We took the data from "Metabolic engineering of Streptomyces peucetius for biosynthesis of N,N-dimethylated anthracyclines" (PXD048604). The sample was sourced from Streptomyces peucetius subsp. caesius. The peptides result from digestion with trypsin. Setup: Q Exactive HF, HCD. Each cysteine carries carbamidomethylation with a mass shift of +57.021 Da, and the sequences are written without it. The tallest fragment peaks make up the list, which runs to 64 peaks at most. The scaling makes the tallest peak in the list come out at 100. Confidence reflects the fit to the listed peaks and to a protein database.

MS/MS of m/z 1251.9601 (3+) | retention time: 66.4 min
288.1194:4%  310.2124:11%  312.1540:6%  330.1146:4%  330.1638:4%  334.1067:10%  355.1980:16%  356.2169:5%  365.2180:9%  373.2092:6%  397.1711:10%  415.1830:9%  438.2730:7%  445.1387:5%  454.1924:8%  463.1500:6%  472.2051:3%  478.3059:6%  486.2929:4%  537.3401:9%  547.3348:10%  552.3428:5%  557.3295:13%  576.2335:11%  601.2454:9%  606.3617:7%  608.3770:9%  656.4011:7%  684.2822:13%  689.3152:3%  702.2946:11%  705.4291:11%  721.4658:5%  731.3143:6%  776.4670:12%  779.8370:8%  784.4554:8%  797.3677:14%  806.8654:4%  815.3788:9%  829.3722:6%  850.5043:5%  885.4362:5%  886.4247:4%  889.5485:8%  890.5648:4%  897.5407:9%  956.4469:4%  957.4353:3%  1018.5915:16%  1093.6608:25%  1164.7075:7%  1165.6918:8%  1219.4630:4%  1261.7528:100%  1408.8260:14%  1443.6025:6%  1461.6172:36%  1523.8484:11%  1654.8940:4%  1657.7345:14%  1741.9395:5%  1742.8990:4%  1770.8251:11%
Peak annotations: 373.2092 y3; 486.2929 y4; 557.3295 y5; 656.4011 y6; 784.4554 y7; 897.5407 y8; 1093.6608 y10; 547.3348 y10^2; 1164.7075 y11; 1261.7528 y12; 1408.8260 y13; 1523.8484 y14; 1654.8940 y15; 1741.9395 y16; 415.1830 b4; 472.2051 b5; 601.2454 b6; 702.2946 b7; 815.3788 b8; 1461.6172 b13; 731.3143 b13^2; 779.8370 b14^2; 1657.7345 b15; 829.3722 b15^2; 1770.8251 b16; 355.1980 y3-H2O; 397.1711 b4-H2O; 454.1924 b5-H2O; 684.2822 b7-H2O; 797.3677 b8-H2O; 1443.6025 b13-H2O; 288.1194 internal-TGE; 310.2124 internal-PVI; 312.1540 internal-LES-H2O; 330.1638 internal-LES; 334.1067 internal-SMD; 356.2169 internal-ILE; 365.2180 internal-PAPV; 438.2730 internal-PVIQ; 463.1500 internal-ESMD; 478.3059 internal-PAPVI; 537.3401 internal-PVIQV; 552.3428 internal-PVILE; 606.3617 internal-PAPVIQ; 608.3770 internal-PVIQVA
Putative peptide: (pyro)-QTTTGETLCDEKNPVILESMDFPAPVIQVAIEPK
Est. probability: 99%
Modified residues: cyclisation to pyroglutamate on the N-terminus
Elemental formula: C165H265N39O56S2
Matched intensity: 81%
Bonds covered: 22 of 33
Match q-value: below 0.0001
Neutral mass: 3752.858 Da